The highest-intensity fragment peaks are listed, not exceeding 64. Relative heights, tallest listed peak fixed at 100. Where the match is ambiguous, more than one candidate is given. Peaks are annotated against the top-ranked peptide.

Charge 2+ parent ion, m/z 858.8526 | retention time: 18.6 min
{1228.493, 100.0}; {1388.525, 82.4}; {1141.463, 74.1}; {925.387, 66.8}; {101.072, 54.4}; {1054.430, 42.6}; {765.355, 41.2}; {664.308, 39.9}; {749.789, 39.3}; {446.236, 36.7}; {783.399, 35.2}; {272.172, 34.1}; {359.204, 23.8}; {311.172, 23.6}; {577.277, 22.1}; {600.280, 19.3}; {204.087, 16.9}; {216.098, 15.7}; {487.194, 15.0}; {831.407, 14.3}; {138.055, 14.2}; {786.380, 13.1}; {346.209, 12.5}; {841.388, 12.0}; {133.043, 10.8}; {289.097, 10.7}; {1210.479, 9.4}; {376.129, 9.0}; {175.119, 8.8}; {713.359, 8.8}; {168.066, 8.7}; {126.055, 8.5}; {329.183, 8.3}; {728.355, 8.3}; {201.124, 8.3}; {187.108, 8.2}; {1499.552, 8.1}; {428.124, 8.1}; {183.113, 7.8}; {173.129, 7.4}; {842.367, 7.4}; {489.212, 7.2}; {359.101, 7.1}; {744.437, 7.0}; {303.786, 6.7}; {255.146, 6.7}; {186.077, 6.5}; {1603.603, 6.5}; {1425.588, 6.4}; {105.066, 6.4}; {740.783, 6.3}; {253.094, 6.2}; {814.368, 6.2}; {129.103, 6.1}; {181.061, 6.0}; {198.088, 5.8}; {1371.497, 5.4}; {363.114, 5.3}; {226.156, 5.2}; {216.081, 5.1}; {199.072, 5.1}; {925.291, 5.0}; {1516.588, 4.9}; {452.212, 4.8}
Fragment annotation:
mz,ion
175.119,y1 +R
272.172,y2 +P
359.204,y3 +S
446.236,y4 +S
577.277,y5 +M
664.308,y6 +S
765.355,y7 +T
925.387,y8 +C[+57.0215]
1054.430,y9 +E
1141.463,y10 +S
1228.493,y11 +S
1388.525,y12 +C[+57.0215]
1516.588,y13 +Q
1603.603,y14 +S
201.124,b2 +LS
329.183,b3 +Q
489.212,b4 +C[+57.0215]
255.146,y2-NH3
1210.479,y11-H2O
1371.497,y12-NH3
1499.552,y13-NH3
749.789,y13-H2O++
183.113,b2-H2O
311.172,b3-H2O
173.129,a2
198.088,int. SQ-H2O
216.098,int. SQ
289.097,int. QC[+57.0215]
376.129,int. SQC[+57.0215]
101.072,immonium Q
133.043,immonium C(cam)
Sequence: LSQC[+57.0215]SSEC[+57.0215]TSMSSPR
Confidence: firm
Molecular formula: C64H109N21O28S3
Theoretical neutral mass: 1715.6913 Da
Explained intensity: 73%
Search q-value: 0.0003
Protein match: Uncharacterized protein LOC116289304 (LOC116289304, A0A6P8H6N1)
Precursor neutral mass: 1715.691 Da
Peptide ends: one end was not made by the enzyme

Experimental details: Taxon: Actinia fragacea. Conditions of this sample: extract: SDT buffer protein extract, trypsin digest. Enzymatic digestion was performed using trypsin. Tandem mass spectra were obtained on Q Exactive HF by means of HCD fragmentation.